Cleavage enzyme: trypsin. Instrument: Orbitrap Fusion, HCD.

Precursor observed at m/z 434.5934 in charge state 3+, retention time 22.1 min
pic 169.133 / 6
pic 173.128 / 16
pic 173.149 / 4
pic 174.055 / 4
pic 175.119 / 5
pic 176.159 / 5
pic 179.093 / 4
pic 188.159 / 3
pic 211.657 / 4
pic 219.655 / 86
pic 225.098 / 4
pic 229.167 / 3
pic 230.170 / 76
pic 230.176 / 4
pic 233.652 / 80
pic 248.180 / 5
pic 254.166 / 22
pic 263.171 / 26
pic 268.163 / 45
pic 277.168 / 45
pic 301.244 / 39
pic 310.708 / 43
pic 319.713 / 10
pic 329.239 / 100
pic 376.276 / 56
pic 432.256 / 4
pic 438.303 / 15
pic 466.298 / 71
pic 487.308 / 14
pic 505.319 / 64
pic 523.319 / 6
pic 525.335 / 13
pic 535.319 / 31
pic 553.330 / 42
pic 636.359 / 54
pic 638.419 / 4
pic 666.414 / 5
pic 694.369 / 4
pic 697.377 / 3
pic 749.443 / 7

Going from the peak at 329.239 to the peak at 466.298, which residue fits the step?
Taking the difference yields 137.059, in agreement with histidine (H), residue mass 137.059.

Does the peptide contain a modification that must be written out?
Yes: a TMT 6/10/11-plex tag on the N-terminus and a TMT 6/10/11-plex tag on K7.

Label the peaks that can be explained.
376.28 is y1; 505.32 is y2; 636.36 is y3; 749.44 is y4; 329.24 is b1; 466.30 is b2; 233.65 is b2 2+; 553.33 is b3; 277.17 is b3 2+; 666.41 is b4; 487.31 is y2-H2O; 535.32 is b3-H2O; 268.16 is b3-H2O 2+; 301.24 is a1; 438.30 is a2; 525.34 is a3; 638.42 is a4; 225.10 is HS internal; 230.17 is tag ion

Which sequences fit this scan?
(tmt)-VHSLMEK(tmt) (confident, 99%)

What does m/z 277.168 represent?
The ion at m/z 277.168 is b3 2+, corresponding to the first 3 residues (VHS), charge 2+.

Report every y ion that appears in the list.
y1, y2, y3 and y4.